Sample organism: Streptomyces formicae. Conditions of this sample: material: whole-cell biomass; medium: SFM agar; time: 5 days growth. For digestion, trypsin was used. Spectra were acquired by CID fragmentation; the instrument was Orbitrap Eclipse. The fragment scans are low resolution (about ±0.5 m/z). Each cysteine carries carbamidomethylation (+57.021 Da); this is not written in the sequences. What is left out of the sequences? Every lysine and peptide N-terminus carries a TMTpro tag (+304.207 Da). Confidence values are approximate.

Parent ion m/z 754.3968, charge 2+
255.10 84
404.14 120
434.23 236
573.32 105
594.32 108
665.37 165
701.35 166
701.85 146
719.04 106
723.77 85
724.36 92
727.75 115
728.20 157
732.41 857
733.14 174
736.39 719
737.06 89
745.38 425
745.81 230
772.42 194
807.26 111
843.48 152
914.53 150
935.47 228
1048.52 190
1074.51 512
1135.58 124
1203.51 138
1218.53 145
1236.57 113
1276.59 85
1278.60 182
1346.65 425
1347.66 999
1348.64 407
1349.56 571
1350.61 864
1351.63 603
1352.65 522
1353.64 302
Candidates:
* ECAAAQLSTPR | 99%
PTMs: only the fixed ones
Precursor error: +0.4 ppm
Intensity explained: 34%
Bond coverage: 9 of 10
Protein match: Diaminopimelate decarboxylase (lysA, A0A291QFJ8)
Observed mass: 1506.779 Da
Fragment annotation:
573.32  y(5)
701.35  y(6)
772.42  y(7)
843.48  y(8)
914.53  y(9)
1074.51  y(10)
434.23  b(1)
594.32  b(2)
665.37  b(3)
736.39  b(4)
935.47  b(6)
1048.52  b(7)
1135.58  b(8)
1236.57  b(9)
255.10  y(2)-NH3
1218.53  b(9)-H2O
745.38  p-H2O(2+)